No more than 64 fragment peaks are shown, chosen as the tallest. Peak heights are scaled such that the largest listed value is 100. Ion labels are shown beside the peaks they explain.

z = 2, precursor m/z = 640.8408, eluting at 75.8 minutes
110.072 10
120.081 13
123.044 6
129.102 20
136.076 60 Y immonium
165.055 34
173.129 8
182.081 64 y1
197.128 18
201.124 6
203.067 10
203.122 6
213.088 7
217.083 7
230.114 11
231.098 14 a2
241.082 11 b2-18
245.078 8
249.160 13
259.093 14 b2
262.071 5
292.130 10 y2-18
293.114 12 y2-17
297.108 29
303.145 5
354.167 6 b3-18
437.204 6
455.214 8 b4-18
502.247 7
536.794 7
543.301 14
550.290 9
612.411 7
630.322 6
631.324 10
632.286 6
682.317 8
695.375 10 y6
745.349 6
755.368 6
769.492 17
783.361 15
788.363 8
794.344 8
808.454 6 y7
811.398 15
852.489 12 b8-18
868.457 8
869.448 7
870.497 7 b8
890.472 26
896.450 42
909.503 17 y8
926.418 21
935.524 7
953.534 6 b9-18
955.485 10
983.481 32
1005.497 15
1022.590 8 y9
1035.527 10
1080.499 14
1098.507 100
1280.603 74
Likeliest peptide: EELTLKGVTQY - 0.99
Modifications: none | Formula: C57H93N13O20 | Calculated monoisotopic mass: 1279.6660 Da | Mass error: +0.8 ppm | Taxon: Homo sapiens | Order taken from the database: K6-V8, T9-Q10

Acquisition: Sampled organism(s): Homo sapiens. Sample details: material: primary tumor tissue (colon); clinical group: colorectal signet ring cell carcinoma; extract: HLA class I peptides (W6/32 immunoprecipitation). Take into account that no protease digestion was applied to these peptides. The instrument in this experiment was Orbitrap Ascend.